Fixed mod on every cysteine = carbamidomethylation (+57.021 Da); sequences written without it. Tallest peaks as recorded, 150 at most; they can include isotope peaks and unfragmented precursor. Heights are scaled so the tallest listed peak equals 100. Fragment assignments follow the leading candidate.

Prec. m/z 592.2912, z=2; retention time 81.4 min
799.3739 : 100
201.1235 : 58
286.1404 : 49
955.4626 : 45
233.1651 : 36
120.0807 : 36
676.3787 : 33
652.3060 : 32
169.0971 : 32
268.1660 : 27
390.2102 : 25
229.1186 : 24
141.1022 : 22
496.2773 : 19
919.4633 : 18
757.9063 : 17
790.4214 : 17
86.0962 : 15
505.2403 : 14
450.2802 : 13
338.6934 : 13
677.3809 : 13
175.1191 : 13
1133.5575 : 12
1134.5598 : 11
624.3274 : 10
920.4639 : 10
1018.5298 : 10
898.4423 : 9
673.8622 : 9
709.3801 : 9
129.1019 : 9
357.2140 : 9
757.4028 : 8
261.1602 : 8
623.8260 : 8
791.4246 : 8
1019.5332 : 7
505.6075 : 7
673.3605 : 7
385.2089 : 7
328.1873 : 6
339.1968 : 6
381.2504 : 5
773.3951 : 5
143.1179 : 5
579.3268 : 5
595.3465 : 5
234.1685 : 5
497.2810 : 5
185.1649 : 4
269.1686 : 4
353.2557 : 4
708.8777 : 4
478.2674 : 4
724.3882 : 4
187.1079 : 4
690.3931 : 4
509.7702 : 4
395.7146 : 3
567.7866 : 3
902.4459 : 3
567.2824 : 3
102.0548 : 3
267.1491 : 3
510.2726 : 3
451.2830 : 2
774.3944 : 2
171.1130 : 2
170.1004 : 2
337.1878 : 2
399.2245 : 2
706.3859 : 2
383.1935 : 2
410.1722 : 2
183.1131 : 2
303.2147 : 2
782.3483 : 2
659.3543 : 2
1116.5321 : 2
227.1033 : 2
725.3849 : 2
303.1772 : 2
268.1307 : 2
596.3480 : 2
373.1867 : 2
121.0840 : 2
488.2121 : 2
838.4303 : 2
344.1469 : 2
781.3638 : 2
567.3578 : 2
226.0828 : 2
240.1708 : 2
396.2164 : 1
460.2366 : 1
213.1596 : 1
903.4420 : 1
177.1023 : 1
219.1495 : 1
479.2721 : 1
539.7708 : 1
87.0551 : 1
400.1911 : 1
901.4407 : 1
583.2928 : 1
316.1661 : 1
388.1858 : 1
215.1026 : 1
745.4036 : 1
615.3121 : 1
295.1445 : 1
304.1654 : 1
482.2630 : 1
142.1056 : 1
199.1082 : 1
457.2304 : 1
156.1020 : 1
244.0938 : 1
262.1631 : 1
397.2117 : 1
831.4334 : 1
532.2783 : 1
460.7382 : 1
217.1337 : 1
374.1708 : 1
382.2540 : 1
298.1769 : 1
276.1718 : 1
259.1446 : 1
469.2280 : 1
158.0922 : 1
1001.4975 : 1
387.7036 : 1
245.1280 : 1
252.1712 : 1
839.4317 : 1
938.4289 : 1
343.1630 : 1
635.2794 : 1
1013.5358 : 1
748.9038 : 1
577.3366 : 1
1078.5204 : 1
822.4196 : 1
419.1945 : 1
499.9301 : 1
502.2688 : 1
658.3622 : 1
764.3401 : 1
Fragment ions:
ion	m/z
y1	175.1191
y3	303.1772
y4	390.2102
y5	505.2403
y6	652.3060
y7	799.3739
y7++	400.1911
y8	898.4423
y9	955.4626
b2	229.1186
b3	286.1404
b4	385.2089
b5	532.2783
b9	938.4289
y1-NH3	158.0922
y4-NH3	373.1867
y5-NH3	488.2121
y6-NH3	635.2794
y7-H2O	781.3638
y7-NH3	782.3483
y9-H2O++	469.2280
b3-H2O	268.1307
a2	201.1235
a4	357.2140
internal-LG-CO	143.1179
internal-LG	171.1130
internal-FF-CO	267.1491
internal-FF	295.1445
internal-GVF	304.1654
internal-FFD	410.1722
imm(L/I)	86.0962
imm(F)	120.0807
imm(F) isotope	121.0840
Sequence: DLGVFFDSGAR
Est. probability: 0.99
Intensity explained: 45%; Protein match: RRM domain-containing protein (KIW84_051668, A0A9D4WMP7); Precursor neutral mass: 1182.568 Da
Probable second peptide in the scan: IFPAVLDVENPEFKR/3 at m/z 591.99, with b2 261.1602, y2 303.2147, y3 450.2802, y4 579.3268, y5 676.3787, y6 790.4214, y7 919.4633, y8 1018.5298, y9 1133.5575

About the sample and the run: The sample was sourced from Lathyrus oleraceus. Experimental condition: material: chloroplast membrane fraction; extract: sucrose gradient membrane fraction, in-gel tryptic digest. The digesting enzyme was trypsin. Measured on Orbitrap Eclipse.